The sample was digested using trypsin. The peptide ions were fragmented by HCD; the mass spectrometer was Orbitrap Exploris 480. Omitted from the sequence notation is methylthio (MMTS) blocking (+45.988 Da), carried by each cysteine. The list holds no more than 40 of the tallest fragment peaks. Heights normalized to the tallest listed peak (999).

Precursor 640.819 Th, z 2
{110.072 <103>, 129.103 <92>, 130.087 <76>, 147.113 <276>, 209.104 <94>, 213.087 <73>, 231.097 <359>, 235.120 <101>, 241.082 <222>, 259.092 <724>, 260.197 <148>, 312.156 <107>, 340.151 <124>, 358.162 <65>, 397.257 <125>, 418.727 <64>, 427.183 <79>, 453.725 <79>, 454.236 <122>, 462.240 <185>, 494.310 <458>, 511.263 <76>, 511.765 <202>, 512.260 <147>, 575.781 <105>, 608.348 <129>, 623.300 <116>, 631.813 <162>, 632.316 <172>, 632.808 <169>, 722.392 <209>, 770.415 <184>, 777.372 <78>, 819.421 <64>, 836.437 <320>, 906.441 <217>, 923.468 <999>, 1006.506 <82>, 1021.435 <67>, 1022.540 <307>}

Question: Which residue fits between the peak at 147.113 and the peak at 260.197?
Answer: Observed 113.084, residue mass 113.084, matched to leucine or isoleucine (L/I).

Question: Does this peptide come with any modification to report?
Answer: No modifications to list.

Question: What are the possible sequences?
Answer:
  EEVSNNNPHLK: 99%

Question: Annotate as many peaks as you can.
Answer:
| m/z | ion |
|---|---|
| 110.072 | imm H |
| 129.103 | y1-H2O |
| 130.087 | y1-NH3 |
| 147.113 | y1 |
| 231.097 | a2 |
| 235.120 | PH internal |
| 241.082 | b2-H2O |
| 259.092 | b2 |
| 260.197 | y2 |
| 340.151 | b3-H2O |
| 358.162 | b3 |
| 397.257 | y3 |
| 418.727 | y7++ |
| 427.183 | b4-H2O |
| 453.725 | y8-NH3++ |
| 462.240 | y8++ |
| 494.310 | y4 |
| 511.765 | y9++ |
| 608.348 | y5 |
| 631.813 | precursor-H2O++ |
| 632.316 | precursor-H2O++ iso1 |
| 722.392 | y6 |
| 819.421 | y7-NH3 |
| 836.437 | y7 |
| 906.441 | y8-NH3 |
| 923.468 | y8 |
| 1021.435 | b9 |
| 1022.540 | y9 |

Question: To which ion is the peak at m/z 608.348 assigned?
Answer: mz=608.348; ion=y5; description=the last 5 residues (NPHLK), charge 1+